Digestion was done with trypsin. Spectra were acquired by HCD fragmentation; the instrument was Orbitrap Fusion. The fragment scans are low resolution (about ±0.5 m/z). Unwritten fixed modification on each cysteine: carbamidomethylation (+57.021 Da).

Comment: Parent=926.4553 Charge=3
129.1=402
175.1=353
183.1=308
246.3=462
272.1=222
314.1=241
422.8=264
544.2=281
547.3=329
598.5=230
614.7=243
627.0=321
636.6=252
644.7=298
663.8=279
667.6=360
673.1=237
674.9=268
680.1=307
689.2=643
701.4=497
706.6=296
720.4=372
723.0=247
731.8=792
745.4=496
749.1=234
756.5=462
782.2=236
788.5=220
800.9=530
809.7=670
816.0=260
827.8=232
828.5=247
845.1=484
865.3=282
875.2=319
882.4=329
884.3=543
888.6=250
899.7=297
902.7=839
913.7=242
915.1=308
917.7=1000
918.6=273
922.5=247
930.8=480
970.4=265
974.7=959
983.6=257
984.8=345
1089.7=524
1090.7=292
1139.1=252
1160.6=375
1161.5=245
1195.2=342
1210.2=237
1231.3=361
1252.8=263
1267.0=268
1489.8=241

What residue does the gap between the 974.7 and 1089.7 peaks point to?
Delta = 115.0; match: aspartate (D) (residue mass 115.0).

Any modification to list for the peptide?
No reportable modification.

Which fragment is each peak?
175.1 is y1; 246.3 is y2; 706.6 is y6; 917.7 is y9; 974.7 is y10; 1089.7 is y11; 1160.6 is y12; 1139.1 is y22²⁺; 888.6 is y26³⁺; 689.2 is b13²⁺; 1489.8 is b14; 745.4 is b14²⁺; 809.7 is b15²⁺; 902.7 is b17²⁺; 1210.2 is b24²⁺; 1267.0 is b25²⁺; 899.7 is y9-H2O; 680.1 is b13-H2O²⁺; 788.5 is a8; 701.4 is b7 or y14²⁺; 845.1 is b16²⁺ or b25³⁺; 918.6 is y9 iso1; 1090.7 is y11 iso1; 1161.5 is y12 iso1

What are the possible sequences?
DGKAEEADRDFAAIQADGPGGYALLAR (confidence 0.99)